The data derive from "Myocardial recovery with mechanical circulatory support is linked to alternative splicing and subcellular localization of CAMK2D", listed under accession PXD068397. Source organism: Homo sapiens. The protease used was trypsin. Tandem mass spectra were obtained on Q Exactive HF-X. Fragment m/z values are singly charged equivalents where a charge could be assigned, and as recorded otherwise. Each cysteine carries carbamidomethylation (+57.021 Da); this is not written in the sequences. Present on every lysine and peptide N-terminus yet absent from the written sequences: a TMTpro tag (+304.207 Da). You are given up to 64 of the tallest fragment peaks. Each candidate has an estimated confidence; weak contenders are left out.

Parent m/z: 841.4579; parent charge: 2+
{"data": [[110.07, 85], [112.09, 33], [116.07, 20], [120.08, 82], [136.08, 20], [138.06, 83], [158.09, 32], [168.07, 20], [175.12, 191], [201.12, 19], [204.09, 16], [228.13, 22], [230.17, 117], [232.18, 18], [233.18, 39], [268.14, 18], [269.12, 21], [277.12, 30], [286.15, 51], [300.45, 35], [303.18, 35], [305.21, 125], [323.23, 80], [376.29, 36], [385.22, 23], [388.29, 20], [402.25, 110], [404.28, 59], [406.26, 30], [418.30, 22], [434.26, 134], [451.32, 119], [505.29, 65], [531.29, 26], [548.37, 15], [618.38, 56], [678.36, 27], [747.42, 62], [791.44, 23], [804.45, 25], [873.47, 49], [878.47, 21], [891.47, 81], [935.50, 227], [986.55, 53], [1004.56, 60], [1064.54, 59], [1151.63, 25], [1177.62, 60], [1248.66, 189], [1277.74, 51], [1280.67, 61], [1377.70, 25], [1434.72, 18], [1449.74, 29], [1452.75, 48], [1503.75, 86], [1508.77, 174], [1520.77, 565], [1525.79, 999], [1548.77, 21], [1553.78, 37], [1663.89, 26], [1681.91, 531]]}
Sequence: EALEGSLFEVQR
Probability: 0.99
Molecular formula: C68[13C]7H121N17[15N]2O24
Monoisotopic mass: 1680.9007 Da
Intensity explained: 46%
Bonds covered: 11 of 11
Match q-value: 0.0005
Protein match: Rootletin (CROCC, Q5TZA2)
Position in protein: 907-918
Precursor neutral mass: 1680.901 Da
Ions assigned:
175.12,y1
303.18,y2
402.25,y3
531.29,y4
678.36,y5
791.44,y6
878.47,y7
935.50,y8
1064.54,y9
1177.62,y10
1248.66,y11
434.26,b1
505.29,b2
618.38,b3
747.42,b4
804.45,b5
891.47,b6
1004.56,b7
1151.63,b8
1280.67,b9
158.09,y1-NH3
286.15,y2-NH3
385.22,y3-NH3
873.47,b6-H2O
986.55,b7-H2O
406.26,a1
1681.91,parent
112.09,imm R-NH3
120.08,imm F
305.21,intact tag